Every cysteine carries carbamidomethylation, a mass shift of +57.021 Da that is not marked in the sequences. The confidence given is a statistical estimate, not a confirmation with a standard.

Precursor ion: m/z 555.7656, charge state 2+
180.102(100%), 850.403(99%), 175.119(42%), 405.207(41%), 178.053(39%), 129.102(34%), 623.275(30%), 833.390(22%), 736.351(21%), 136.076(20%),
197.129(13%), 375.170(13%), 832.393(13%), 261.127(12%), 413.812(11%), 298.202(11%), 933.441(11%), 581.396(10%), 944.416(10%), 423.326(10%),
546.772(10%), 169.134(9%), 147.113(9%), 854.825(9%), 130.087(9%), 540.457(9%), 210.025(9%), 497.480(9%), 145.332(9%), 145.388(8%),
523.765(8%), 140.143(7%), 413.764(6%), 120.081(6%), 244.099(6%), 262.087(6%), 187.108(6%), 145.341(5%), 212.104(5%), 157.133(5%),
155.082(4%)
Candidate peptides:
1. LM(+15.99)NLW(+31.99)TER, probability 90%
Modified residues: oxidation on M2 and dioxidation on W5
Calculated mass: 1109.5175 Da
Error: -0.8 ppm
Bonds covered: 5 of 7
Protein: Kinesin-like protein KIF11 (KIF11, P52732)
Protein's organism: Homo sapiens
Stretches of unproven order: L1-M2, T6-E7
Peak identities:
180.102(100%) (?), 850.403(99%) (y6), 175.119(42%) (y1), 405.207(41%) (y3), 178.053(39%) (?), 129.102(34%) (?), 623.275(30%) (y4), 833.390(22%) (y6-NH3), 736.351(21%) (y5), 136.076(20%) (?),
197.129(13%) (b2-CH4SO), 375.170(13%) (b3), 832.393(13%) (y6-H2O), 261.127(12%) (b2), 413.812(11%) (?), 298.202(11%) (?), 933.441(11%) (y7-CH4SO), 581.396(10%) (?), 944.416(10%) (?), 423.326(10%) (?),
546.772(10%) (?), 169.134(9%) (?), 147.113(9%) (?), 854.825(9%) (?), 130.087(9%) (?), 540.457(9%) (?), 210.025(9%) (?), 497.480(9%) (?), 145.332(9%) (?), 145.388(8%) (?),
523.765(8%) (parent-CH4SO²⁺), 140.143(7%) (?), 413.764(6%) (?), 120.081(6%) (?), 244.099(6%) (?), 262.087(6%) (internal M(+15.99)N), 187.108(6%) (?), 145.341(5%) (?), 212.104(5%) (?), 157.133(5%) (?),
155.082(4%) (?)

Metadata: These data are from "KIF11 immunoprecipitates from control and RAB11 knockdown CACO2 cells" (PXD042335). Sample species: Homo sapiens. Sample conditions: strain: Caco2; material: cell lysate immunoprecipitate; genotype: control; treatment: anti-KIF11 immunoprecipitation. The protease used was trypsin. Acquisition: HCD on Q Exactive HF.